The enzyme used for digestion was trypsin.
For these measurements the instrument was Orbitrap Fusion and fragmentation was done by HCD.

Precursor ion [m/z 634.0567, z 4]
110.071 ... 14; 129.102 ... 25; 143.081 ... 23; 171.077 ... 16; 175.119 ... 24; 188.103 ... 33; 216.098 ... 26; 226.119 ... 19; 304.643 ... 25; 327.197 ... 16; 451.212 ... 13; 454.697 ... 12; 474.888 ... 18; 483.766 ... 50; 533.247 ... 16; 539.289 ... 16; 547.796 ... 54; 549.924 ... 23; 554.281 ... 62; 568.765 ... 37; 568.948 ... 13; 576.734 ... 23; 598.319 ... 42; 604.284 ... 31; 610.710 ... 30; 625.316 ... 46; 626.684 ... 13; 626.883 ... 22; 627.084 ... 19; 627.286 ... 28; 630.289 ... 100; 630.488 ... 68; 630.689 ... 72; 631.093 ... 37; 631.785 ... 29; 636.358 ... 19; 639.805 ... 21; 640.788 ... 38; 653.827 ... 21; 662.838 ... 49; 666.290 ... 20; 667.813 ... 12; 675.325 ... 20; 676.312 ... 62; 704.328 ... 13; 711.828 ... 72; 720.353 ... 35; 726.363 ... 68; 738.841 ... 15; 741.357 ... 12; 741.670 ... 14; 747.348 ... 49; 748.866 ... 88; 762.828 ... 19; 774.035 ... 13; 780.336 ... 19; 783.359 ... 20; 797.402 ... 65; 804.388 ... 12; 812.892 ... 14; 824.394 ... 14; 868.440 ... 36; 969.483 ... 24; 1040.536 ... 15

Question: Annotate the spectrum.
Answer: {"y1": 175.119, "y5": 554.281, "y6": 625.316, "y7": 726.363, "y8": 797.402, "y9": 868.440, "y10": 969.483, "y11": 1040.536, "b2": 216.098, "b13 2+": 568.765, "b15 2+": 640.788, "b16 2+": 676.312, "b16 3+": 451.212, "b17 2+": 711.828, "b17 3+": 474.888, "b18 2+": 747.348, "b27 3+": 741.357, "y20-H2O 2+": 804.388, "b15-H2O 2+": 631.785, "b18-NH3 2+": 738.841, "b20-H2O 2+": 824.394, "a2": 188.103, "internal AA": 143.081, "imm. H": 110.071}

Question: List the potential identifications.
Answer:
1. NTPHRGSSAGGGGSGAAAATAATAGGQHR (0.99)

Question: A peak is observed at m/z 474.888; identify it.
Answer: At m/z 474.888 the ion is b17 3+, which denotes the first 17 residues (NTPHRGSSAGGGGSGAA), charge 3+.

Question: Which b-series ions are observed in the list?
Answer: b2, b13, b15, b16, b17, b18 and b27.